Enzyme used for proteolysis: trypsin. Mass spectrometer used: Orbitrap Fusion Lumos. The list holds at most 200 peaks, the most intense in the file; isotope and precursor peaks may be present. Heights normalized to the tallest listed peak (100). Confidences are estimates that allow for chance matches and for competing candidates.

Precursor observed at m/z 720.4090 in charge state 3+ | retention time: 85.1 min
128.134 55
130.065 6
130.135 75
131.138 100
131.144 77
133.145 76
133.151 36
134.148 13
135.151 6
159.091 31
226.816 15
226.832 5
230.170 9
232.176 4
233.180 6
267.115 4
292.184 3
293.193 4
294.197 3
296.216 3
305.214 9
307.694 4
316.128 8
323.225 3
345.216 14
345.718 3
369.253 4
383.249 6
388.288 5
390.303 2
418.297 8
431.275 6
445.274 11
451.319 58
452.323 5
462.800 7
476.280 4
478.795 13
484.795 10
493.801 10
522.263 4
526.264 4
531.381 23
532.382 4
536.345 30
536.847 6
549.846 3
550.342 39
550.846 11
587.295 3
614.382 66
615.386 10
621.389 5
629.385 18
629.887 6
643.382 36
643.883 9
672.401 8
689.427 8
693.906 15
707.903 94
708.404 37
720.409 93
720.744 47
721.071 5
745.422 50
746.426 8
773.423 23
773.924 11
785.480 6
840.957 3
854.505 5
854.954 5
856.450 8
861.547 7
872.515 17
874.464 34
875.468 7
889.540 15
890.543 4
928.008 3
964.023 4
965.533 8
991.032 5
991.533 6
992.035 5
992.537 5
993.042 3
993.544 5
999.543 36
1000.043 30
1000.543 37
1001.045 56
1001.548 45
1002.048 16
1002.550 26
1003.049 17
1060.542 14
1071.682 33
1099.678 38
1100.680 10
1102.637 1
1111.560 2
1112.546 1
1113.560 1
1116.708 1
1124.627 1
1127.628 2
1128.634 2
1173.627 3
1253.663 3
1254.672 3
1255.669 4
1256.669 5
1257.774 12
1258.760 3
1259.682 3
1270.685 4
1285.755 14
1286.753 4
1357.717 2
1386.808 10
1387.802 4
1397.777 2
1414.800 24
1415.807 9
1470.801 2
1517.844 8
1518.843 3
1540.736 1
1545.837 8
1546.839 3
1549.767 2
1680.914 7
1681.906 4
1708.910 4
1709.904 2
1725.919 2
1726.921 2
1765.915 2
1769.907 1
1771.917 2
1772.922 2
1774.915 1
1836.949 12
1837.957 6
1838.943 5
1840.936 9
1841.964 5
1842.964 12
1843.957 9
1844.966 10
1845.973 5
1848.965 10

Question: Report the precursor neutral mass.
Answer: 2158.205 Da, where the mass equals 3 times (m/z − 1.00728).

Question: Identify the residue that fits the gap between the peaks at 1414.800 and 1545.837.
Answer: The observed gap, 131.037, agrees with the residue mass of methionine (M), 131.040.

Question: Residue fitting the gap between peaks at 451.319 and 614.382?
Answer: A gap of 163.063 fits tyrosine (Y), residue mass 163.063.

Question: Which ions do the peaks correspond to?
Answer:
* 451.319 = y1+
* 614.382 = y2+
* 307.694 = y2++
* 745.422 = y3+
* 874.464 = y4+
* 1060.542 = y5+
* 1173.627 = y6+
* 1270.685 = y7+
* 1357.717 = y8+
* 1470.801 = y9+
* 418.297 = b1+
* 689.427 = b3+
* 345.216 = b3++
* 889.540 = b5+
* 445.274 = b5++
* 493.801 = b6++
* 1099.678 = b7+
* 550.342 = b7++
* 1285.755 = b8+
* 643.382 = b8++
* 1414.800 = b9+
* 707.903 = b9++
* 1545.837 = b10+
* 773.423 = b10++
* 1708.910 = b11+
* 854.954 = b11++
* 856.450 = y4-H2O+
* 522.263 = y5-NH3++
* 1253.663 = y7-NH3+
* 672.401 = b3-NH3+
* 785.480 = b4-NH3+
* 872.515 = b5-NH3+
* 484.795 = b6-H2O++
* 1397.777 = b9-NH3+
* 390.303 = a1+
* 861.547 = a5+
* 1071.682 = a7+
* 1386.808 = a9+
* 1517.844 = a10+
* 1680.914 = a11+
* 720.409 = parent+++
* 316.128 = internal-WE
* 526.264 = internal-PLWE
* 159.091 = W immonium
* 305.214 = cleaved tag
* 128.134 = reporter ion
* 130.135 = reporter ion
* 131.138 = reporter ion
* 131.144 = reporter ion
* 133.145 = reporter ion
* 133.151 = reporter ion
* 134.148 = reporter ion
* 135.151 = reporter ion
* 345.718 = b3++ M+1
* 452.323 = y1+ M+1
* 550.846 = b7++ M+1
* 615.386 = y2+ M+1
* 643.883 = b8++ M+1
* 708.404 = b9++ M+1
* 720.744 = parent+++ M+1
* 746.426 = y3+ M+1
* 773.924 = b10++ M+1
* 875.468 = y4+ M+1
* 890.543 = b5+ M+1
* 1100.680 = b7+ M+1
* 1254.672 = y7-NH3+ M+1
* 1255.669 = y7-NH3+ M+2
* 1256.669 = y7-NH3+ M+3
* 1286.753 = b8+ M+1
* 1387.802 = a9+ M+1
* 1415.807 = b9+ M+1
* 1518.843 = a10+ M+1
* 1546.839 = b10+ M+1
* 1681.906 = a11+ M+1
* 1709.904 = b11+ M+1

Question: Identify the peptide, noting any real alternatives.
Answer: [TMTpro]-LRDLSPLWEMYK[TMTpro] - almost certain

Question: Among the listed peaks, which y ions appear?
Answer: y1, y2, y3, y4, y5, y6, y7, y8 and y9.